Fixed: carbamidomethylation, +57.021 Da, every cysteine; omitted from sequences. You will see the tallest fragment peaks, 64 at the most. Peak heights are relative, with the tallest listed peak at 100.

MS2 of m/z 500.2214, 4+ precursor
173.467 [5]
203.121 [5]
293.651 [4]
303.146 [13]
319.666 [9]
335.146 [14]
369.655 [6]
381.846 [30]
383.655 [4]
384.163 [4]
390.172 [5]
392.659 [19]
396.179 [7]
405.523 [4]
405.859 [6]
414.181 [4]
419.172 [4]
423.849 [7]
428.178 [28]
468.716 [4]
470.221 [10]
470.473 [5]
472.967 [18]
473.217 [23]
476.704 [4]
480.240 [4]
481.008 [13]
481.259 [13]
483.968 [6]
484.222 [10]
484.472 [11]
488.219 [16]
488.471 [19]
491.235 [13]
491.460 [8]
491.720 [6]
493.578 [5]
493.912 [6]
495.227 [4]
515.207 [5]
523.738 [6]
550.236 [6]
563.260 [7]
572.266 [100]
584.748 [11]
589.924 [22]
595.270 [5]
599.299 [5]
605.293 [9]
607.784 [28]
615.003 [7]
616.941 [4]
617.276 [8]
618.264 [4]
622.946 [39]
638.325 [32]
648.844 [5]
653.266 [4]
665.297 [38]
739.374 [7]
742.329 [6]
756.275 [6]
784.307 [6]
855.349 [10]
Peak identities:
m/z 638.325: y5
m/z 319.666: y5(2+)
m/z 739.374: y6
m/z 523.738: y8(2+)
m/z 572.266: y9(2+)
m/z 381.846: y9(3+)
m/z 607.784: y10(2+)
m/z 405.523: y10(3+)
m/z 665.297: y11(2+)
m/z 742.329: y13(2+)
m/z 495.227: y13(3+)
m/z 515.207: b4
m/z 335.146: b6(2+)
m/z 784.307: b7
m/z 392.659: b7(2+)
m/z 855.349: b8
m/z 428.178: b8(2+)
m/z 476.704: b9(2+)
m/z 550.236: b10(2+)
m/z 563.260: y9-H2O(2+)
m/z 383.655: b7-H2O(2+)
m/z 419.172: b8-H2O(2+)
m/z 484.222: parent-CH4SO(4+)
m/z 484.472: parent-CH4SO(4+) M+1
Leading candidate: M(ox)VHMPGDAPFCTPEQHK (65%) / MVHM(ox)PGDAPFCTPEQHK (30%)
Organism: Mus musculus; Observed mass: 1996.856 Da

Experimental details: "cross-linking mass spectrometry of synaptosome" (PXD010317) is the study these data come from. The sample was taken from Mus musculus. Conditions of this sample: run type: fraction series; strain: C57BL/6; material: hippocampus; extract: synaptosome fraction; treatment: DSSO cross-linking; fraction: SCX fraction 18. The protease used was trypsin. Fragmentation by CID; spectra measured on LTQ Orbitrap Elite.